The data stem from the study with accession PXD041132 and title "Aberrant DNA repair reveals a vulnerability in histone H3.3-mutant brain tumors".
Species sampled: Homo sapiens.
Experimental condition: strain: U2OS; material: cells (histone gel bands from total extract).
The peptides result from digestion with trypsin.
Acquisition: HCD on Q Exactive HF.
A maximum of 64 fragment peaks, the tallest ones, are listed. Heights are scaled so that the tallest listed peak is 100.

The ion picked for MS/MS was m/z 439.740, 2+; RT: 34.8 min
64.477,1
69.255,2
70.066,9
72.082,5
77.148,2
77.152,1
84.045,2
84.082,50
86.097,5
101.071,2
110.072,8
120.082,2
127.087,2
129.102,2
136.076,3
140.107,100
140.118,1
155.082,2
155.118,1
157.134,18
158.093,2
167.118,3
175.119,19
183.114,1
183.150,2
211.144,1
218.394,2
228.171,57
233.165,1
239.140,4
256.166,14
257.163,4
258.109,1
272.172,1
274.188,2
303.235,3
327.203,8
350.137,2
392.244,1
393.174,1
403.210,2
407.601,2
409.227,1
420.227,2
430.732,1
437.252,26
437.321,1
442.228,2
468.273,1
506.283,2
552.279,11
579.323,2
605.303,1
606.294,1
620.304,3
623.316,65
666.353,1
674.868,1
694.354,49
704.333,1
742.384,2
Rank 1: K[+56.0262]AADYVR
Assignment confidence: 0.85
Molecular formula: C39H63N11O12
Intensity explained: 57%
Cleavages seen: 6 of 6
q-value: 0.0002
Source protein: Mitochondrial pyruvate carrier 1 (MPC1, Q9Y5U8)
Organism: Homo sapiens
Measured neutral mass: 877.465 Da
Residues the ladder does not order: none
Fragment assignments: imm. V = 72.082 | imm. Y = 136.076 | a1 = 157.134 | y1-NH3 = 158.093 | y1 = 175.119 | a2 = 228.171 | b2-NH3 = 239.140 | b2 = 256.166 | y2-NH3 = 257.163 | internal AAD = 258.109 | y2 = 274.188 | b3 = 327.203 | internal ADY = 350.137 | y3-NH3 = 420.227 | p-H2O²⁺ = 430.732 | y3 = 437.252 | b4 = 442.228 | y4 = 552.279 | y5-NH3 = 606.294 | y5 = 623.316 | y6 = 694.354